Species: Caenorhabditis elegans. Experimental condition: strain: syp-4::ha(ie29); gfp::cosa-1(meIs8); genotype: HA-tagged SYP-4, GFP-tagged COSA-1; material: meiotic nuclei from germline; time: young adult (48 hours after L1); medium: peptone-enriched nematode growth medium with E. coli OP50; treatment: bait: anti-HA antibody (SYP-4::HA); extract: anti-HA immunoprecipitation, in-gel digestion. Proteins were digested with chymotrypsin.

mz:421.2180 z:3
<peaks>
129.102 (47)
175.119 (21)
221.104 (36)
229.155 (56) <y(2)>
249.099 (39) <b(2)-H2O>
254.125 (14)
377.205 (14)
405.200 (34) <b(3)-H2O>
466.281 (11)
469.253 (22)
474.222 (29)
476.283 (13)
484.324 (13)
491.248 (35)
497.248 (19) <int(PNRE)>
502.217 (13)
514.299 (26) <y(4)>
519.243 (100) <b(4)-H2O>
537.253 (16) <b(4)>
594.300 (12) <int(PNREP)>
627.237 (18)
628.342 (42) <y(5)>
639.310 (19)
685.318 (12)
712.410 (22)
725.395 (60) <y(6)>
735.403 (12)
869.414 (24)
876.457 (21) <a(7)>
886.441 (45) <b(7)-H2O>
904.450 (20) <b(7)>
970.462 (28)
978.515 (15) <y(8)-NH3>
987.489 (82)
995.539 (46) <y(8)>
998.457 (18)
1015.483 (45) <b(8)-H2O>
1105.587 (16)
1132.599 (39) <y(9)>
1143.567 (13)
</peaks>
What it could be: {"EHRNPNREPL": 0.99}
Mods: none
Formula: C52H84N20O17
Error: -0.1 ppm
Intensity explained: 54%
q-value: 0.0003
From protein: RRM domain-containing protein (rbm-28, O62325)
Position in protein: 58-67
Order taken from the database: R3-N4, P9-L10